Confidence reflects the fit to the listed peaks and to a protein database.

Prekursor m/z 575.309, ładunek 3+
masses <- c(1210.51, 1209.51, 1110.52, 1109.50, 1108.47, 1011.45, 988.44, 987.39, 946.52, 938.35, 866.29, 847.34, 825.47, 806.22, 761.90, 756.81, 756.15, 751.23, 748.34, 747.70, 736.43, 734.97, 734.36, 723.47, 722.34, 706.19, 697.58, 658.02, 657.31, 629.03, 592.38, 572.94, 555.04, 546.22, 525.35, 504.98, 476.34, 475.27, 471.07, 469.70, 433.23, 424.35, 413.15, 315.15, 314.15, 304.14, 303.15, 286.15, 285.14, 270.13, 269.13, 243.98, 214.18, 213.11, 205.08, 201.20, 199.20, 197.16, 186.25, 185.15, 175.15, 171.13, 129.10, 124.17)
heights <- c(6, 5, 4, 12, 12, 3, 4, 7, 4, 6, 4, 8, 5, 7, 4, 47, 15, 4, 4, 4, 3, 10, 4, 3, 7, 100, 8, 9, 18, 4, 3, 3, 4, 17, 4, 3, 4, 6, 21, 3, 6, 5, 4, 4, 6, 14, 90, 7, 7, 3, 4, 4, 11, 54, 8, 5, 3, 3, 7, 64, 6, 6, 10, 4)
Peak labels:
175.15  y1 +R
303.15  y2 +Q
475.27  y4 +GD
546.22  y5 +A
987.39  y10
629.03  y12++ +IR
706.19  y14++ +PG
471.07  y14+++
756.81  y15++ +T
213.11  b2 +LV
314.15  b3 +T
525.35  b11++
285.14  y2-H2O
185.15  a2
657.31  y13++ or y6-H2O
988.44  y10 iso1
Peptide: LVTPGIRPAGSEAGDQR
Confidence: near certain, 99%
Modifications: none; Calculated monoisotopic mass: 1722.9013 Da; Backbone bonds with an ion: 9 of 16; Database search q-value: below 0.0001; Measured neutral mass: 1722.905 Da

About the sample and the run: Sample species: Salmonella phage SPN3US. Sample conditions: material: cells; medium: M9CA medium with glucose. The proteins underwent trypsin digestion. Acquired on Orbitrap Fusion Lumos. Fragments were measured at unit resolution, so match them within 0.5 m/z.